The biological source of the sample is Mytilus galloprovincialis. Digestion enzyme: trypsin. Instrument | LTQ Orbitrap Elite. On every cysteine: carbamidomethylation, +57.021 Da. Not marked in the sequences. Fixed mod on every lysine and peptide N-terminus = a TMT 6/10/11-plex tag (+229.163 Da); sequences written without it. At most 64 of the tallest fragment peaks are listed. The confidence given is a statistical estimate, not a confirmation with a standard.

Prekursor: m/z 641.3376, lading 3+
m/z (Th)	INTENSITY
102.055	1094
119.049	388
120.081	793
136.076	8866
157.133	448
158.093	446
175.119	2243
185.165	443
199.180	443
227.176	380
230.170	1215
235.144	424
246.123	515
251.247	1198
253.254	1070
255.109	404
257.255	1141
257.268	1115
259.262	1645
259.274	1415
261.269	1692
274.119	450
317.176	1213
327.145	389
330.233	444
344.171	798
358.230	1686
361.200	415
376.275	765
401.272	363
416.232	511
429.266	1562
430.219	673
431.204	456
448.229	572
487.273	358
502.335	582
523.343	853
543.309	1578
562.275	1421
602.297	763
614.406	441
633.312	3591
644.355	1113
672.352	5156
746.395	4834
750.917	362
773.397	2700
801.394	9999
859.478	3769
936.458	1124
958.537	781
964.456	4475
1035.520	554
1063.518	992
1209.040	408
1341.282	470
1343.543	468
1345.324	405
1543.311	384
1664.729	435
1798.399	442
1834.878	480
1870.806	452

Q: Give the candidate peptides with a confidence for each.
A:
1. QANEEYVILANSWR (prob. 99%)

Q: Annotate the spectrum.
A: 175.119 -> y1 | 361.200 -> y2 | 448.229 -> y3 | 562.275 -> y4 | 633.312 -> y5 | 746.395 -> y6 | 859.478 -> y7 | 358.230 -> b1 | 429.266 -> b2 | 543.309 -> b3 | 672.352 -> b4 | 801.394 -> b5 | 964.456 -> b6 | 1063.518 -> b7 | 158.093 -> y1-NH3 | 344.171 -> y2-NH3 | 430.219 -> y3-H2O | 431.204 -> y3-NH3 | 330.233 -> a1 | 401.272 -> a2 | 644.355 -> a4 | 773.397 -> a5 | 936.458 -> a6 | 199.180 -> int. IL-CO | 227.176 -> int. IL | 246.123 -> int. SW-CO | 274.119 -> int. SW | 102.055 -> imm(E) | 136.076 -> imm(Y) | 230.170 -> tag ion

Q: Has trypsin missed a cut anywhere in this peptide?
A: Missed cleavages: none.

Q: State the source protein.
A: Oligosaccharyltransferase complex subunit gamma (MGAL_10B039783, A0A8B6DQT8), residues 92 to 105.

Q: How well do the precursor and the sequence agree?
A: That is an error of +0.7 ppm, since the calculated m/z is 641.3372.

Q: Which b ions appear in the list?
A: b1, b2, b3, b4, b5, b6 and b7.